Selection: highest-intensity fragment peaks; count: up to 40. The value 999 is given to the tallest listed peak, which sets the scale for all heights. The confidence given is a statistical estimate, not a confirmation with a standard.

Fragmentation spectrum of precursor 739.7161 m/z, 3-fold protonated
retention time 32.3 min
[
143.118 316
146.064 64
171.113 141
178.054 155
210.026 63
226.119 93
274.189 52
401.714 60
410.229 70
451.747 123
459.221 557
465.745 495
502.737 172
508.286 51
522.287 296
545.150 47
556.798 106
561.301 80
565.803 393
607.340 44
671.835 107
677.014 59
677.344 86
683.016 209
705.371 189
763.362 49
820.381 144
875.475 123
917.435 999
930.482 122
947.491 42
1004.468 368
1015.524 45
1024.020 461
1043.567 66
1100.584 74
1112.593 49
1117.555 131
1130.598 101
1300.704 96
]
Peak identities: 274.189 is y_2 +VR, 561.301 is y_5 +ASE, 763.362 is y_7 +SD, 820.381 is y_8 +G, 917.435 is y_9 +P, 459.221 is y_9^2, 1004.468 is y_10 +S, 502.737 is y_10^2, 1117.555 is y_11 +L, 671.835 is y_13^2 +PQ, 1024.020 is y_20^2, 683.016 is y_20^3, 171.113 is b_2 +AV, 875.475 is b_9, 1100.584 is b_11 +PQ, 607.340 is b_12^2 +L, 1300.704 is b_13 +S, 143.118 is a_2, 226.119 is PQ internal
Best candidate: AVPGPRAPEPQLSPGSDASEVR [0.90]
Elemental formula: C94H153N29O33
Calculated mass: 2216.1186 Da
Error: +3.6 ppm
Explained intensity: 61%
Cleavages seen: 9 of 21
Protein match: Epidermal growth factor receptor kinase substrate 8-like protein 1 (EPS8L1, Q8TE68)
Residues: 619-640
Species: Homo sapiens
Observed mass: 2216.126 Da

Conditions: The sample was sourced from Homo sapiens. Conditions of this sample: genotype: PCSK1 knockout. The peptides come from proteins digested with trypsin. Instrument: Orbitrap Exploris 480.